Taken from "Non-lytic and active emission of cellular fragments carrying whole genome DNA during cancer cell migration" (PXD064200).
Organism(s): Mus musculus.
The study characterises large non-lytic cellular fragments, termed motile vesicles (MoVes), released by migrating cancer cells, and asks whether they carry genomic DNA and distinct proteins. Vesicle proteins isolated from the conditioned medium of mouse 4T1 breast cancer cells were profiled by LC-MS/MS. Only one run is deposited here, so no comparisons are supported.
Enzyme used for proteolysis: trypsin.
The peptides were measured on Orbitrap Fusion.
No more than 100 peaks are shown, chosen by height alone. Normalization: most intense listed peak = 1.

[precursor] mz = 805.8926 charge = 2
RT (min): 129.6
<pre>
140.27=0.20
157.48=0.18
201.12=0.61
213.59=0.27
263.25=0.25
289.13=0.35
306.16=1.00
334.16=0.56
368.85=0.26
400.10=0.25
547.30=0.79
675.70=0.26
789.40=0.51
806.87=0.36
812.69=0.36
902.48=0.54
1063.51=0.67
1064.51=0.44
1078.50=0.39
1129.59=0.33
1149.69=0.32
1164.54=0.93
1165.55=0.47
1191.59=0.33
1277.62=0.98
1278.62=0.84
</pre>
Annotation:
* 306.16 = a(2)
* 334.16 = b(2)
* 547.30 = y(4)
* 789.40 = y(6)
* 902.48 = y(7)
* 1063.51 = y(8)
* 1064.51 = y(8) isotope
* 1164.54 = y(9)
* 1165.55 = y(9) isotope
* 1277.62 = y(10)
* 1278.62 = y(10) isotope
Match: WFLTC[Carboxymethyl]INQPQFR 99%
Modified residues: carboxymethylation on C5 | Elemental formula: C75H107N19O19S | Monoisotopic mass: 1609.7711 Da | Precursor mass error: -0.3 ppm | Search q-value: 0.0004 | Protein: Elongation factor 1-gamma (Eef1g, Q9D8N0) | Measured neutral mass: 1609.771 Da | Order not fixed by the main ion series: W1-F2, N7-Q8, P9-R12